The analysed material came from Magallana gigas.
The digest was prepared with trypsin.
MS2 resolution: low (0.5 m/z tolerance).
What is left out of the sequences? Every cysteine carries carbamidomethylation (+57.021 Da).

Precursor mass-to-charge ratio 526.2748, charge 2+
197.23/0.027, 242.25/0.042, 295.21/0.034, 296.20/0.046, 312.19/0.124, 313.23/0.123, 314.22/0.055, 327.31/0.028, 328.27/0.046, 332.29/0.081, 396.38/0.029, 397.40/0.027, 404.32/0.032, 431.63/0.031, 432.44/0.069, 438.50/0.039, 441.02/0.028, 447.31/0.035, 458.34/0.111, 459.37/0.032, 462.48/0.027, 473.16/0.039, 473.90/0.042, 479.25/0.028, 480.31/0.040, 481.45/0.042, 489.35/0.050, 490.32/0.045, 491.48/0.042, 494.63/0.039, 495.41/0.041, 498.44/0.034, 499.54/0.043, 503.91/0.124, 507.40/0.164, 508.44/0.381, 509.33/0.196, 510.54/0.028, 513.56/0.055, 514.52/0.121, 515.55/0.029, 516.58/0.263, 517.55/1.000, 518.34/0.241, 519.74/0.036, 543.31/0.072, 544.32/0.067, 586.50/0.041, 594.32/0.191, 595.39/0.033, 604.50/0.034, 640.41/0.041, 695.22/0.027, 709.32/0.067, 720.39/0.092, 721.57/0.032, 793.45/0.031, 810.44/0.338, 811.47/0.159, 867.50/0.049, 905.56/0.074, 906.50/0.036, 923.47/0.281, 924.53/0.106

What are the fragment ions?
332.29  y3
447.31  y4
594.32  y5
709.32  y6
810.44  y7
923.47  y8
242.25  b2
458.34  b4
720.39  b6
793.45  y7-NH3
517.55  p-H2O++
459.37  b4 M+1
595.39  y5 M+1
721.57  b6 M+1
811.47  y7 M+1
924.53  y8 M+1

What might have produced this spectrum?
KLTDFDNAK [99%]

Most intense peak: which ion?
m/z 517.55 is assigned as p-H2O++, that is, the whole peptide after loss of water.

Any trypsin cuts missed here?
After K1; 1 in total.

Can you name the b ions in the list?
b2, b4 and b6.

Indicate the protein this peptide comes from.
SH3 domain-containing protein (A0A8W8NG42), residues 725 to 733.